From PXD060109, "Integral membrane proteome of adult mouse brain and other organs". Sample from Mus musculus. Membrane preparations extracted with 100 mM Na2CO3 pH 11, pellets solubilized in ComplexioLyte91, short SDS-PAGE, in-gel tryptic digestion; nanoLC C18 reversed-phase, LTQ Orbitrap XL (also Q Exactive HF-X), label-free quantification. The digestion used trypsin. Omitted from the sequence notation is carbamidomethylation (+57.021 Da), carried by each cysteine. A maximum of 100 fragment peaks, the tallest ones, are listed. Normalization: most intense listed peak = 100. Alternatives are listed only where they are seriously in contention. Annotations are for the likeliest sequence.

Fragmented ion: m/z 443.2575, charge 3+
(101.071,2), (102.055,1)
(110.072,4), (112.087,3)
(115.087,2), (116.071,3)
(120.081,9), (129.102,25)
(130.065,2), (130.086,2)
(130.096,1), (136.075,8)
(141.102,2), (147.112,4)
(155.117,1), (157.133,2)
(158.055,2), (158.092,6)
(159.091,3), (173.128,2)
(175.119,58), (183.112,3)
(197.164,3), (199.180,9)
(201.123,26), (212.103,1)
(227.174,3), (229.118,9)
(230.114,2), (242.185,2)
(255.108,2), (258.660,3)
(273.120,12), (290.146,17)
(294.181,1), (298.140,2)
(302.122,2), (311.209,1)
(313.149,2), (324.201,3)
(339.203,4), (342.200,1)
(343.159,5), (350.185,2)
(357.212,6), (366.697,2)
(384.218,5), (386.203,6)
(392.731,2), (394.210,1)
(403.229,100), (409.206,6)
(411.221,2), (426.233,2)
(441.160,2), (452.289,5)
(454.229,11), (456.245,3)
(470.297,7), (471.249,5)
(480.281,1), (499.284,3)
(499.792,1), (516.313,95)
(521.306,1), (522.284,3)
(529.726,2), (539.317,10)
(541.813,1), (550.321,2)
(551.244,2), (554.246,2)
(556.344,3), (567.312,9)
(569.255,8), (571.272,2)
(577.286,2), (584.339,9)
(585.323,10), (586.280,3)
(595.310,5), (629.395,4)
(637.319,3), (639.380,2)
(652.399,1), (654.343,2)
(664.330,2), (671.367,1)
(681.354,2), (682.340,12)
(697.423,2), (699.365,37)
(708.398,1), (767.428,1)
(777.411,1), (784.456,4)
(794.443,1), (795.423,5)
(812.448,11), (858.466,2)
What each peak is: y(1) +R (175.119), y(2) +D (290.146), y(3) +L (403.229), y(4) +L (516.313), y(4)²⁺ (258.660), y(5) +I (629.395), y(7) +DN (858.466), y(9)²⁺ +KL (550.321), b(2) +DL (229.118), b(3) +K (357.212), b(4) +L (470.297), b(5) +D (585.323), b(6) +N (699.365), b(6)²⁺ (350.185), b(7) +I (812.448), y(1)-NH3 (158.092), y(2)-NH3 (273.120), y(3)-NH3 (386.203), y(4)-NH3 (499.284), y(9)-NH3²⁺ (541.813), b(3)-H2O (339.203), b(4)-H2O (452.289), b(5)-H2O (567.312), b(6)-H2O (681.354), b(6)-NH3 (682.340), b(7)-H2O (794.443), b(7)-NH3 (795.423), a(2) (201.123), a(6) (671.367), a(7) (784.456), int(IL-CO) (199.180), int(IL) (227.174), int(LK) (242.185), int(LLD) (342.200), int(LDN) (343.159), int(LDNI) (456.245), R-NH3 immonium (112.087)
Best match: DLKLDNILLDR (confident, 99%)
Chemical formula: C58H102N16O19 | Bond coverage: 9 of 10 | Protein: Protein kinase C theta type (Prkcq, Q02111) | Location: 504-514 | Precursor neutral mass: 1326.751 Da | Order not fixed by the main ion series: D1-L2